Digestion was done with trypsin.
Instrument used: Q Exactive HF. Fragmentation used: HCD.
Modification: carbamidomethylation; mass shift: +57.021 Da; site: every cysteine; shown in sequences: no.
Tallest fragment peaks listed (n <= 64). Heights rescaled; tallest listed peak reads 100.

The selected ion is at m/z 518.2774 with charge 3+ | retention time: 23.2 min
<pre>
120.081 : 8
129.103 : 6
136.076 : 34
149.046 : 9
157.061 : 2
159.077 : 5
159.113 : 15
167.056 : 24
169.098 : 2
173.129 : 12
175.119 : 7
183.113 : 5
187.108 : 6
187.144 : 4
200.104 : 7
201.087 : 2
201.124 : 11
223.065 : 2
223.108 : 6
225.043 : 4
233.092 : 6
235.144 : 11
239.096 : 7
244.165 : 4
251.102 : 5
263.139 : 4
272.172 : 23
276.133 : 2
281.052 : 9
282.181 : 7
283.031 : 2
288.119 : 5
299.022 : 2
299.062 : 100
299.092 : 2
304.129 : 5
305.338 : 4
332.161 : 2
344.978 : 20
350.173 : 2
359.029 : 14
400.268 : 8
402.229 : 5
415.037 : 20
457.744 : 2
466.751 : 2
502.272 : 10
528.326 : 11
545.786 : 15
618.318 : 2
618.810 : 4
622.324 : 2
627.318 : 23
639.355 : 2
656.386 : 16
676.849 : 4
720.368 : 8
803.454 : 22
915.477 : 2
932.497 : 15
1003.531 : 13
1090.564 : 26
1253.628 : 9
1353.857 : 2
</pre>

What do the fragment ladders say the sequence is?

The precursor sits at m/z 518.2774 with charge 3+, so the neutral mass is 1551.810 Da.

With water plus a proton (19.018) as the starting point, the y ladder from the C-terminus reads:
y1 175.119: +156.101 = R
y2 272.172: +97.053 = P
y3 400.268: +128.096 = K
y4 528.326: +128.058 = Q
y5 656.386: +128.060 = Q
y6 803.454: +147.068 = F
y7 932.497: +129.043 = E
y8 1003.531: +71.034 = A
y9 1090.564: +87.033 = S
y10 1253.628: +163.064 = Y
Last y ion to whole peptide (MH+): 299.19 = a gap (residues unknown)

These singly charged ions give only part of the sequence: [299.19]YSAEFQQKPR.

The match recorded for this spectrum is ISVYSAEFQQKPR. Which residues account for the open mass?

ISV weighs 299.185, for the gap of 299.19.
Calculated mass 1551.805 Da; observed 1551.810 Da.

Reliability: high, 99%
Fragment ions:
- 120.081: F immonium
- 136.076: Y immonium
- 159.077: int(SA)
- 159.113: int(SV-CO)
- 169.098: int(SV-H2O)
- 173.129: a2
- 175.119: y1
- 183.113: b2-H2O
- 187.108: int(SV)
- 201.087: int(AE)
- 201.124: b2
- 223.108: int(YS-CO)
- 233.092: int(YS-H2O)
- 235.144: int(VY-CO)
- 251.102: int(YS)
- 263.139: int(VY)
- 272.172: y2
- 276.133: int(FQ)
- 282.181: b3-H2O
- 288.119: int(SAE)
- 332.161: int(SVY-H2O)
- 350.173: int(SVY)
- 400.268: y3
- 402.229: y6 2+
- 457.744: y7-H2O 2+
- 466.751: y7 2+
- 502.272: y8 2+
- 528.326: y4
- 545.786: y9 2+
- 618.318: y10-H2O 2+
- 618.810: y10-NH3 2+
- 627.318: y10 2+
- 639.355: y5-NH3
- 656.386: y5
- 676.849: y11 2+
- 720.368: y12 2+
- 803.454: y6
- 915.477: y7-NH3
- 932.497: y7
- 1003.531: y8
- 1090.564: y9
- 1253.628: y10